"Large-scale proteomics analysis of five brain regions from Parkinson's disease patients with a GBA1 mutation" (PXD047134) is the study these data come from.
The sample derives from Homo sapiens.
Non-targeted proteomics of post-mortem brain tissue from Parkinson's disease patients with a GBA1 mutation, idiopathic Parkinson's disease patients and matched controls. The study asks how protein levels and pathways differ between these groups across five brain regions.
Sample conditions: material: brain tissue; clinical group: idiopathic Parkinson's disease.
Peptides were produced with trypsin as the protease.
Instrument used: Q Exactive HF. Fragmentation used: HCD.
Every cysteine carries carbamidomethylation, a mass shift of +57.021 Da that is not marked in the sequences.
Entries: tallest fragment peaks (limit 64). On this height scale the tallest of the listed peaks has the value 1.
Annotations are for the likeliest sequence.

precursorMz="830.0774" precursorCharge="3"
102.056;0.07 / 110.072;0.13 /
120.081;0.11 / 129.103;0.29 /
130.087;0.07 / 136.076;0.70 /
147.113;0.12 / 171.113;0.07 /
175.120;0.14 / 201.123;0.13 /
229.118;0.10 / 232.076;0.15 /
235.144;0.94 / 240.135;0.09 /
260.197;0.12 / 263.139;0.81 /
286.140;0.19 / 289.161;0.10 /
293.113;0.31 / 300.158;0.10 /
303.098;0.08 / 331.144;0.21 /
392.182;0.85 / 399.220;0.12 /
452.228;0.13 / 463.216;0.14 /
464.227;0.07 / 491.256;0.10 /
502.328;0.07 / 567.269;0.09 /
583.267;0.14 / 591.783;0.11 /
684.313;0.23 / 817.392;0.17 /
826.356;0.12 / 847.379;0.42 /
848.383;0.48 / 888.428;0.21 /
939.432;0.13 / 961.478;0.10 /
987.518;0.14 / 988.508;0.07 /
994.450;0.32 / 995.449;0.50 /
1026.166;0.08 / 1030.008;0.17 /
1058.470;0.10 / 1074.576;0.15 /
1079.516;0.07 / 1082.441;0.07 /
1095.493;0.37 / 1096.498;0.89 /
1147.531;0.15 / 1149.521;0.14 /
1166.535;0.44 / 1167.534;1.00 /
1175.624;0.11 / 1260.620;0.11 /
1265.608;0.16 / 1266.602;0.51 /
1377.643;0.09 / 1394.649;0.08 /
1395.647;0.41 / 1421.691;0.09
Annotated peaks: y1+ (147.113) | y2+ (260.197) | y4+ (502.328) | y9+ (1074.576) | y10+ (1175.624) | y12+ (1421.691) | y17++ (961.478) | y18++ (1030.008) | b2+ (232.076) | b3+ (331.144) | b5+ (567.269) | b8+ (826.356) | b9+ (939.432) | b11++ (591.783) | b19++ (1058.470) | y1-H2O+ (129.103) | y1-NH3+ (130.087) | b11-NH3++ (583.267) | imm. E (102.056) | imm. H (110.072)
Leading candidate: ACVVHGSDLKDMTSEQLDEILK
Confidence: very strong
Error: +4.8 ppm; Share of listed intensity explained: 17%; Cleavages seen: 14 of 21; Source protein: Sodium/potassium-transporting ATPase subunit alpha-2 (ATP1A2, P50993); Taxon: Homo sapiens
Likely co-fragmented peptide: VYEVATFYTMYNR [z=2] - y1+ (175.120) | b2+ (263.139) | y2+ (289.161) | b3+ (392.182) | y3+ (452.228) | y5+ (684.313) | y6+ (847.379) | y7+ (994.450) | y8+ (1095.493) | y9+ (1166.535) | y10+ (1265.608) | y11+ (1394.649)